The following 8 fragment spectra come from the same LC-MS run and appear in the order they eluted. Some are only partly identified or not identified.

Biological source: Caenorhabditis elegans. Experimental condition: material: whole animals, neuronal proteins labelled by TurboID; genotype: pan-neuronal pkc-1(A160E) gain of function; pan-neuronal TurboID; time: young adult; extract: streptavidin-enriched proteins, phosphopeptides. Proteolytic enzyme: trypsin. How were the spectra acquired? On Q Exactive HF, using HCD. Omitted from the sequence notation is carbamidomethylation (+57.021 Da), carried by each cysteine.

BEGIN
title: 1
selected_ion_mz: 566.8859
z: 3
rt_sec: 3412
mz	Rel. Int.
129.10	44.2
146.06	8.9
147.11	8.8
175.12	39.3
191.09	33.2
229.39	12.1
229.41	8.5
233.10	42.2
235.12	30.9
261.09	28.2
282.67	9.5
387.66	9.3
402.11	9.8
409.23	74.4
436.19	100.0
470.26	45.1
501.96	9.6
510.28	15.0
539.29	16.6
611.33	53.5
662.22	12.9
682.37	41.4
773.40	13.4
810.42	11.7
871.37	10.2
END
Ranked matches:
- MS[Phospho]SGSDDEQATTPHR - low
- MSS[Phospho]GSDDEQATTPHR - very low
- MSSGS[Phospho]DDEQATTPHR - very low
Too few site-determining ions to place the modification firmly.
Protein match: Nuclear hormone receptor family member nhr-1 (nhr-1, Q21878) | Location: 163-177 | Species: Caenorhabditis elegans
Fragment ions (first sequence): 175.12 -> y1, 409.23 -> y3, 510.28 -> y4, 611.33 -> y5, 662.22 -> b7-H3PO4, 682.37 -> y6, 810.42 -> y7

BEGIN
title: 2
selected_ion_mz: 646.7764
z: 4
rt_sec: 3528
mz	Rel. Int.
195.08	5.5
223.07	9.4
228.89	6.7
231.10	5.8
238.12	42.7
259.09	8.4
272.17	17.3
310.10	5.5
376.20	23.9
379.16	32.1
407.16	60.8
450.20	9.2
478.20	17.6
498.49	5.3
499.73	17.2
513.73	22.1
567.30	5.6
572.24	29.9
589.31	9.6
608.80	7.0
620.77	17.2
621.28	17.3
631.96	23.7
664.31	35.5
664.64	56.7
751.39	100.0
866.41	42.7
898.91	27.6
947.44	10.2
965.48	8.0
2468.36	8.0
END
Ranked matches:
- EES[Phospho]PAPPPGSHSDNHVDPSASHPR - fairly high
Calculated mass: 2583.0776 Da | Protein match: WD_REPEATS_REGION domain-containing protein (dyci-1, O45087) | Location: 75-98 | Species: Caenorhabditis elegans
Fragment ions: 231.10 -> a2, 259.09 -> b2, 272.17 -> y2, 376.20 -> y7(2+), 567.30 -> y5, 608.80 -> y11(2+), 631.96 -> y18(3+), 664.31 -> y19(3+), 664.64 -> y19(3+) 13C, 751.39 -> y7, 866.41 -> y8, 898.91 -> y17(2+), 947.44 -> y18(2+), 965.48 -> y9

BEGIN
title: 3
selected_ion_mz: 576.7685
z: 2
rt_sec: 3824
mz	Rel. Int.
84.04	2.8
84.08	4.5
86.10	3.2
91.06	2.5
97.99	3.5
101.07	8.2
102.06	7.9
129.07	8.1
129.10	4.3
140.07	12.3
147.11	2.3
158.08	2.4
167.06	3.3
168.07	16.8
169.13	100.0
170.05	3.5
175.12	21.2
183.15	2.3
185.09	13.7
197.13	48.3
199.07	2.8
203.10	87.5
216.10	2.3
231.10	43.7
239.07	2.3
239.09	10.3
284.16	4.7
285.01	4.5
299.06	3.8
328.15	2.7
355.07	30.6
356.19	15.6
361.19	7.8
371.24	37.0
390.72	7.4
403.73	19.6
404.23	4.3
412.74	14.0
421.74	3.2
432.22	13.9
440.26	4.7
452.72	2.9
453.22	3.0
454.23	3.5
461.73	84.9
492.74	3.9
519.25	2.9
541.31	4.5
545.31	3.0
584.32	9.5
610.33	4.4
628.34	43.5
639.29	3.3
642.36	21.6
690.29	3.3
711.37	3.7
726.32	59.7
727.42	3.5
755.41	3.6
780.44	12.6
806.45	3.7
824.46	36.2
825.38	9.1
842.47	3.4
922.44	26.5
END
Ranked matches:
- TEPVSTS[Phospho]PVR - fairly high
Calculated mass: 1151.5224 Da | Protein match: C2H2-type domain-containing protein (CELE_D2030.7, P90792) | Location: 176-185 | Species: Caenorhabditis elegans
Fragment ions: 84.04 -> Imm-E-H2O, 102.06 -> Imm-E, 169.13 -> int(PV-CO), 175.12 -> y1, 197.13 -> int(PV), 203.10 -> a2, 231.10 -> b2, 284.16 -> int(PVS), 328.15 -> b3, 371.24 -> y3, 412.74 -> y8-H3PO4(2+), 440.26 -> y4-H3PO4, 452.72 -> y8-H2O(2+), 453.22 -> y8-H2O(2+) 13C, 461.73 -> y8(2+), 541.31 -> y5-H3PO4, 628.34 -> y6-H3PO4, 639.29 -> y5, 726.32 -> y6, 824.46 -> y8-H3PO4, 825.38 -> y7, 922.44 -> y8

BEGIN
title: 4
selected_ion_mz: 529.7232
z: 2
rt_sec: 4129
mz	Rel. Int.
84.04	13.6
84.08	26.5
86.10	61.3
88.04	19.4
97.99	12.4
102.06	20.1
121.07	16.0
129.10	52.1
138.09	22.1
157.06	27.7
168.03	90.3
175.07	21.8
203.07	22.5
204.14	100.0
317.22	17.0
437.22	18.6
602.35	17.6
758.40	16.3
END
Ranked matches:
- SDS[Phospho]SGDLIGK - low
- SDSS[Phospho]GDLIGK - very low
Too few site-determining ions to place the modification firmly.
Protein match: Gamma-aminobutyric acid type B receptor subunit 2 (gbb-2, G5ECB2) | Location: 737-746 | Species: Caenorhabditis elegans
Fragment ions (first sequence): 84.08 -> Imm-K-NH3, 86.10 -> Imm-L/I, 88.04 -> Imm-D, 129.10 -> y1-H2O, 175.07 -> a2, 203.07 -> b2, 204.14 -> y2, 317.22 -> y3, 437.22 -> y9-H3PO4(2+), 602.35 -> y6, 758.40 -> y8-H3PO4

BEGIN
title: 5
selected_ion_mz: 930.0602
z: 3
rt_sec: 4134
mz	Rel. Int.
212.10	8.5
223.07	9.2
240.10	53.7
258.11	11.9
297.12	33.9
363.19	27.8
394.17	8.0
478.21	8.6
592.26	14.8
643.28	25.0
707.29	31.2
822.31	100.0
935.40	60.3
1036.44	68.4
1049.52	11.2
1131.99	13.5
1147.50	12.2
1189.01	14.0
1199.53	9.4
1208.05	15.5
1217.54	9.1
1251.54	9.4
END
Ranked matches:
- EQGPPSTIKESS[Phospho]ESSQTIDDNDSEK - very low
- EQGPPSTIKES[Phospho]SESSQTIDDNDSEK - very low
- EQGPPSTIKESSES[Phospho]SQTIDDNDSEK - very low
- EQGPPST[Phospho]IKESSESSQTIDDNDSEK - very low
Too few site-determining ions to place the modification firmly.
Fragment ions (first sequence): 240.10 -> b2-H2O, 258.11 -> b2, 297.12 -> b3-H2O, 363.19 -> y3, 394.17 -> b4-H2O, 478.21 -> y4, 592.26 -> y5, 707.29 -> y6, 822.31 -> y7, 935.40 -> y8, 1036.44 -> y9, 1049.52 -> b10-H2O, 1147.50 -> y10-NH3, 1189.01 -> y21(2+), 1208.05 -> b23-H3PO4(2+), 1251.54 -> y11

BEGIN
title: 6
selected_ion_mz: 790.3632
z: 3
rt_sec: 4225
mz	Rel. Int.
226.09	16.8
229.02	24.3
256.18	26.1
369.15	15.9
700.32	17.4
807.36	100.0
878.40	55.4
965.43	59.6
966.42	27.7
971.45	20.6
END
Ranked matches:
- RVPS[Phospho]PTPSSLSSQSAGSADQSSR - low
- RVPSPT[Phospho]PSSLSSQSAGSADQSSR - very low
Too few site-determining ions to place the modification firmly.
Fragment ions (first sequence): 256.18 -> b2, 700.32 -> b6-H2O, 807.36 -> y8, 878.40 -> y9, 965.43 -> y10, 971.45 -> b9-H2O

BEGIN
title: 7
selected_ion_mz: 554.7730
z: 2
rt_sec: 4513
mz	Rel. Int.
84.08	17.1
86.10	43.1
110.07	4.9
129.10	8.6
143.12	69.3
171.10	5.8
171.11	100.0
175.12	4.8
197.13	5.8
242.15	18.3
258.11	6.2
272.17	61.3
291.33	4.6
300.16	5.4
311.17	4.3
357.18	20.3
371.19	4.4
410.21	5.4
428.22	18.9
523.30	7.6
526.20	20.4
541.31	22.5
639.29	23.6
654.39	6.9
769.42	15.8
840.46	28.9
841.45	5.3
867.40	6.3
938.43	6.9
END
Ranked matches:
- VAADIISS[Phospho]PR - fairly high
Calculated mass: 1107.5325 Da | Protein match: REPS (RalBP1-associated Eps domain-containing protein) homolog (reps-1, Q8MYM6) | Location: 19-28 | Species: Caenorhabditis elegans
Fragment ions: 86.10 -> Imm-L/I, 143.12 -> a2, 171.11 -> b2, 175.12 -> y1, 242.15 -> b3, 258.11 -> int(AAD), 272.17 -> y2, 300.16 -> int(ADI), 357.18 -> b4, 371.19 -> int(AADI), 428.22 -> y4-H3PO4, 526.20 -> y4, 541.31 -> y5-H3PO4, 639.29 -> y5, 654.39 -> y6-H3PO4, 769.42 -> y7-H3PO4, 840.46 -> y8-H3PO4, 867.40 -> y7, 938.43 -> y8

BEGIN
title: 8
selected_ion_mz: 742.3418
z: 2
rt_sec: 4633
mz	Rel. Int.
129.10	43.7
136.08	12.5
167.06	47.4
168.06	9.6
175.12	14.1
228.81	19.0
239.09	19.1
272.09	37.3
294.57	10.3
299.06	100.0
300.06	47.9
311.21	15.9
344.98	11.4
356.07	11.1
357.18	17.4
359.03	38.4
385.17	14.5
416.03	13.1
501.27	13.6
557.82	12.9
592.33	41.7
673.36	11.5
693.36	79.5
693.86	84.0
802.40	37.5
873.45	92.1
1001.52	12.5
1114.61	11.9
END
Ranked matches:
- SDS[Phospho]LKAEEANALR - fairly high
- S[Phospho]DSLKAEEANALR - very low
Too few site-determining ions to place the modification firmly.
Calculated mass: 1482.6716 Da | Protein match: PH domain-containing protein (CELE_F42C5.9, Q20329) | Location: 18-30 | Species: Caenorhabditis elegans
Fragment ions (first sequence): 175.12 -> y1, 272.09 -> b3-H3PO4, 357.18 -> b7-H3PO4(2+), 385.17 -> b4-H3PO4, 501.27 -> y9(2+), 557.82 -> y10(2+), 592.33 -> y11-H3PO4(2+), 673.36 -> y6, 693.36 -> p-H3PO4(2+), 693.86 -> p-H3PO4(2+) 13C, 802.40 -> y7, 873.45 -> y8, 1001.52 -> y9, 1114.61 -> y10